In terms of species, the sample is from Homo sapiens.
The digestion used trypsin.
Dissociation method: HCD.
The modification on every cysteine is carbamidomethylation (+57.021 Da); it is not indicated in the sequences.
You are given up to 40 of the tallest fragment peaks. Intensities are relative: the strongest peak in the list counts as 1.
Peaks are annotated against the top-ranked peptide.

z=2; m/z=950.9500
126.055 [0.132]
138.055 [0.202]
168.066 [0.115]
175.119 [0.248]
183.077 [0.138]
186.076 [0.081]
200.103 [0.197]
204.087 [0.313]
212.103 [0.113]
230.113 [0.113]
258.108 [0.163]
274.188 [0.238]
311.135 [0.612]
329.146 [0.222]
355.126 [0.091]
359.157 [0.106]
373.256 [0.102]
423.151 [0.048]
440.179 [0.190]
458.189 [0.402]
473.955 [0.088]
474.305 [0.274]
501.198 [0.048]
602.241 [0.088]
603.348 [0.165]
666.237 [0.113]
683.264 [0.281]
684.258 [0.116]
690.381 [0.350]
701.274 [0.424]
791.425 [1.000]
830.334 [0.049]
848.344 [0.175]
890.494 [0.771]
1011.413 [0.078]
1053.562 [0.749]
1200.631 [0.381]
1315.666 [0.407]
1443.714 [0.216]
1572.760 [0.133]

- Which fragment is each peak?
  791.425 (y7) | 890.494 (y8) | 1053.562 (y9) | 311.135 (b3-H2O) | 701.274 (b6) | 1315.666 (y11) | 458.189 (b4) | 1200.631 (y10) | 690.381 (y6) | 683.264 (b6-H2O) | 474.305 (y4) | 175.119 (y1) | 274.188 (y2) | 329.146 (b3) | 1443.714 (y12) | 440.179 (b4-H2O) | 848.344 (b7) | 603.348 (y5) | 258.108 (int. QE) | 183.077 (b2-H2O) | 1572.760 (y13) | 212.103 (int. TQ-H2O) | 230.113 (int. TQ) | 359.157 (int. TQE) | 373.256 (y3) | 1011.413 (b8) | 830.334 (b7-H2O) | 501.198 (int. QEQD)

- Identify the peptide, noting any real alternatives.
  [Acetyl]-GTQEQDFYVTSETVVR - 0.99

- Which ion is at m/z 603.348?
  m/z 603.348 = y5; the last 5 residues (ETVVR), charge 1+.

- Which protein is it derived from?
  Plasma serine protease inhibitor (SERPINA5, P05154), residues 217 to 232.